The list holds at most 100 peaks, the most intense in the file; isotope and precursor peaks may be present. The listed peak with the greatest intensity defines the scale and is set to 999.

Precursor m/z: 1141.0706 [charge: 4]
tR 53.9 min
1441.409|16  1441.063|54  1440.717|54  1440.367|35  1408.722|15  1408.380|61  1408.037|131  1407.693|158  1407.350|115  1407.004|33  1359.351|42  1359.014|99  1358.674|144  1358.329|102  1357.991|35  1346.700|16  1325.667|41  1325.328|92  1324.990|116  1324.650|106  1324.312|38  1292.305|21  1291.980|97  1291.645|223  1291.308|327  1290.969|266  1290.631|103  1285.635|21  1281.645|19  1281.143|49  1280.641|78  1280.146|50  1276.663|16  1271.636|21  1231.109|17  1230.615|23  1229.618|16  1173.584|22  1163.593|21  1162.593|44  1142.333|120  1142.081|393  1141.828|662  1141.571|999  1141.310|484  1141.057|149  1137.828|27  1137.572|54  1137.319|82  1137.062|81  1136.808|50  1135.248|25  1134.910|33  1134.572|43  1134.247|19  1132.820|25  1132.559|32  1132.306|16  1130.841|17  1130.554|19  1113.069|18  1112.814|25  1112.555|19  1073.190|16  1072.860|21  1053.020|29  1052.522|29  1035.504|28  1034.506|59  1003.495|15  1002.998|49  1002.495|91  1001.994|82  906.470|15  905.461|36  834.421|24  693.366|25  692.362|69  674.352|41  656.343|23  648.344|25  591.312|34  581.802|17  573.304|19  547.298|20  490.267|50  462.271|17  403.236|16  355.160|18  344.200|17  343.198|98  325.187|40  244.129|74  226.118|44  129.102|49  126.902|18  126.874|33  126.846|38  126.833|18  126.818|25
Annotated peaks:
  547.30 y(5)
  648.34 y(6)
  834.42 y(7)
  905.46 y(8)
  1034.51 y(9)
  1162.59 y(10)
  581.80 y(10)^2
  1346.70 y(12)
  1052.52 y(19)^2
  1230.62 y(22)^2
  1134.25 y(30)^3
  1290.63 y(34)^3
  1324.31 y(35)^3
  1407.00 y(37)^3
  244.13 b(2)
  343.20 b(3)
  490.27 b(4)
  591.31 b(5)
  692.36 b(6)
  1001.99 b(17)^2
  1229.62 b(21)^2
  1280.15 b(22)^2
  1357.99 b(36)^3
  226.12 b(2)-H2O
  325.19 b(3)-H2O
  573.30 b(5)-H2O
  674.35 b(6)-H2O
  1271.64 b(22)-NH3^2
  462.27 a(4)
  1136.81 parent-NH3^4
  1141.06 parent^4
  355.16 internal PQE
  344.20 b(3) iso1
  693.37 b(6) iso1
  906.47 y(8) iso1
  1002.50 b(17)^2 iso1
  1003.00 b(17)^2 iso2
  1003.50 b(17)^2 iso3
  1035.50 y(9) iso1
  1053.02 y(19)^2 iso1
  1137.06 parent-NH3^4 iso1
  1137.32 parent-NH3^4 iso2
  1137.57 parent-NH3^4 iso3
  1141.31 parent^4 iso1
  1163.59 y(10) iso1
  1231.11 y(22)^2 iso1
  1280.64 b(22)^2 iso1
  1281.14 b(22)^2 iso2
  1281.65 b(22)^2 iso3
  1290.97 y(34)^3 iso1
  1291.31 y(34)^3 iso2
  1291.65 y(34)^3 iso3
  1324.65 y(35)^3 iso1
  1324.99 y(35)^3 iso2
  1325.33 y(35)^3 iso3
  1358.33 b(36)^3 iso1
  1358.67 b(36)^3 iso2
  1359.01 b(36)^3 iso3
  1407.35 y(37)^3 iso1
  1407.69 y(37)^3 iso2
  1408.04 y(37)^3 iso3
First choice: DKVFTTPQEDWAISREVVENLTPEQCQAALKEAWTGAFPR, probability 0.99
Modifications: none; Formula: C203H310N54O64S; Precursor error: +3.3 ppm; Explained intensity: 58%; Backbone bonds with an ion: 18 of 39; Protein match: Peptidase M16 domain protein (Amuc_0576, B2UPD6)

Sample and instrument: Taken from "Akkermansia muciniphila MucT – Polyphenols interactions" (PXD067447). Organism: Akkermansia muciniphila ATCC BAA-835. Sample details: strain: MucT (ATCC BAA-835); material: cells; medium: basal medium; treatment: vehicle control; time: 12 h. The enzyme used for digestion was trypsin. Measured on Orbitrap Exploris 480 (HCD).